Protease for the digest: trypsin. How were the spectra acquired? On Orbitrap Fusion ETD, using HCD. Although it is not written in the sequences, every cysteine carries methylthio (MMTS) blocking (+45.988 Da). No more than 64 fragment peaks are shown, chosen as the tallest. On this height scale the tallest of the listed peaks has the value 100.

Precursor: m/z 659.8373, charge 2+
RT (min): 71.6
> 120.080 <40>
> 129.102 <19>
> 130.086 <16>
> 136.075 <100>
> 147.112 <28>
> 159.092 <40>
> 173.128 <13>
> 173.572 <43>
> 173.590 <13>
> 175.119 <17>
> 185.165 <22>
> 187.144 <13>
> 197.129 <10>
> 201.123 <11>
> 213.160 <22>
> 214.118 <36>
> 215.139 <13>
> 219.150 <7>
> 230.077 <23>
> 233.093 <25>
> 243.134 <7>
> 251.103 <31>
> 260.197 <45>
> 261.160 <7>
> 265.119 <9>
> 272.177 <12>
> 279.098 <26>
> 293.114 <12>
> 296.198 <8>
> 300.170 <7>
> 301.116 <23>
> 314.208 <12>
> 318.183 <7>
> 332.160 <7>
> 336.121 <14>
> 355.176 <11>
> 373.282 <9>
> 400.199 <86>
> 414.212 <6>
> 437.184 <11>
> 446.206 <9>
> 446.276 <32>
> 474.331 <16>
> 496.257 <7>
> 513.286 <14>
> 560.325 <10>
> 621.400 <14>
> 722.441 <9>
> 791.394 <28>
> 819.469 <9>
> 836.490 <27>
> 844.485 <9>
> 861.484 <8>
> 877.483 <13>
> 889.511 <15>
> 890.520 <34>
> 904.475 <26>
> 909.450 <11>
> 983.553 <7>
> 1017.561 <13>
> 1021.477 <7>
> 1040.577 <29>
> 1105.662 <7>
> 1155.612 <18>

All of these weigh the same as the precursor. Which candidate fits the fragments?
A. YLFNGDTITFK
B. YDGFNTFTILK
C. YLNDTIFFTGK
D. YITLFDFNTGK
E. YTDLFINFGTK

B, sequence YDGFNTFTILK.

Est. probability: 0.99
Assignments: 147.112 (y1) | 260.197 (y2) | 373.282 (y3) | 474.331 (y4) | 621.400 (y5) | 722.441 (y6) | 836.490 (y7) | 983.553 (y8) | 1040.577 (y9) | 1155.612 (y10) | 279.098 (b2) | 336.121 (b3) | 129.102 (y1-18) | 130.086 (y1-17) | 819.469 (y7-17) | 251.103 (a2) | 120.080 (immonium F) | 136.075 (immonium Y)